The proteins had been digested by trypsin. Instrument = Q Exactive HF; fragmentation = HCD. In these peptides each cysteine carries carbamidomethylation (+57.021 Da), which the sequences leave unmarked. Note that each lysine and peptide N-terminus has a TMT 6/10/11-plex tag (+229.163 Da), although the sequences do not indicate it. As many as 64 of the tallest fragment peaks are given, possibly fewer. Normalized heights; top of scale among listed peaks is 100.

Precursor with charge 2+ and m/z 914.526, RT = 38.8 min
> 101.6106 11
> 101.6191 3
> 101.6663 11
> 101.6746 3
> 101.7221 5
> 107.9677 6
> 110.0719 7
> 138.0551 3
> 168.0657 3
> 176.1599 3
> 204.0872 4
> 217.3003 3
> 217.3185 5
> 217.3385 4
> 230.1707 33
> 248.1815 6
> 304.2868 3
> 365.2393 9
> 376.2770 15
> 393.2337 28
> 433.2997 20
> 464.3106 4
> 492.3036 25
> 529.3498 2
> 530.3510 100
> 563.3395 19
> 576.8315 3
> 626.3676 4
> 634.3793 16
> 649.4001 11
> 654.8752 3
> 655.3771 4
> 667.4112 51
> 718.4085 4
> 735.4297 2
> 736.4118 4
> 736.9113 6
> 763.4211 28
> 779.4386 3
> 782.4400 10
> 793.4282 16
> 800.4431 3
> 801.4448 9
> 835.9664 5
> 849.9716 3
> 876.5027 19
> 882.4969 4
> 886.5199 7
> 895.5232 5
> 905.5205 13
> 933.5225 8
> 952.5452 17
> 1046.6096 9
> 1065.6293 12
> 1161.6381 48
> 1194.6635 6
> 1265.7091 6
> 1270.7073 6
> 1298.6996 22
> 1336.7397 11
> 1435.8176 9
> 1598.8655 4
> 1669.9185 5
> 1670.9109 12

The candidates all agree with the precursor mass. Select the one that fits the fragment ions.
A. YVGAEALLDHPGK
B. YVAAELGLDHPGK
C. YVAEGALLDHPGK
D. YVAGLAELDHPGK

B
How many b and y ions does each candidate match? 15 for A, 23 for B, 17 for C and 17 for D.

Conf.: 99%
Marked peaks:
530.3510	y3
667.4112	y4
1161.6381	b9
230.1707	intact tag
393.2337	b1
763.4211	b5
492.3036	b2
1298.6996	b10
433.2997	y2
563.3395	b3
876.5027	b6
952.5452	y7
634.3793	b4
376.2770	y1
905.5205	prec-H2O^2+
1065.6293	y8
649.4001	y4-H2O
1336.7397	y11
782.4400	y5
1435.8176	y12
1046.6096	b8
365.2393	a1
933.5225	b7
110.0719	immonium H
1194.6635	y9
1270.7073	a10
1265.7091	y10
895.5232	y6
718.4085	y12^2+
464.3106	a2
735.4297	a5